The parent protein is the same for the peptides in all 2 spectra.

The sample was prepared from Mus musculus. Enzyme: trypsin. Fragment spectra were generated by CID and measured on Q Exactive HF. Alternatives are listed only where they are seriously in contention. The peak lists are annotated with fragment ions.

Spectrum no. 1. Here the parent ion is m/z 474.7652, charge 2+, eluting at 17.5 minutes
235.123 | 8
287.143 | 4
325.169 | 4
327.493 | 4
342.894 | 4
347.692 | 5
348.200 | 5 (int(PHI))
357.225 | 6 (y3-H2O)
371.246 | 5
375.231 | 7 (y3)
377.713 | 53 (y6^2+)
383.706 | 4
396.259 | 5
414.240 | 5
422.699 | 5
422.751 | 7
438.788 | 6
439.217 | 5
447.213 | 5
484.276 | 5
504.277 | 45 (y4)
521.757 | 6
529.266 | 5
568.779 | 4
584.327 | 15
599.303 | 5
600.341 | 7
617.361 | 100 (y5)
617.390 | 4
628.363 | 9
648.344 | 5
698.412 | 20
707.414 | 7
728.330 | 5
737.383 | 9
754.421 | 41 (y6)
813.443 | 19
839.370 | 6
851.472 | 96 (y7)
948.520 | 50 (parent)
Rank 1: PPHIELSR (confidence 0.99)

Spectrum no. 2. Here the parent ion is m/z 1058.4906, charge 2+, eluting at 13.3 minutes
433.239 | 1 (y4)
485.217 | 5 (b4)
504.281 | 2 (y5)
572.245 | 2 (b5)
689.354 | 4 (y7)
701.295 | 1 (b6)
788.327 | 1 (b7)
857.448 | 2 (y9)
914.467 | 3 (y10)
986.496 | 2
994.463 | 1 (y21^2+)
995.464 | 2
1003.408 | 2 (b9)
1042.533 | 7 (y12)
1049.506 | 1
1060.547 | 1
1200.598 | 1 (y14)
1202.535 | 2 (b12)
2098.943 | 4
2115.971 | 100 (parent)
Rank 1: (+57.02)-APC(+57.02)VSESQSAGAGPANAATQGK (confidence 0.90)

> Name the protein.
PALM2-AKAP2 fusion protein (Pakap, O54931).

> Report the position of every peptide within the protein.
PPHIELSR (308-315), APCVSESQSAGAGPANAATQGK (610-631).

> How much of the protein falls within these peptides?
A total of 30 of 1089 residues (3%).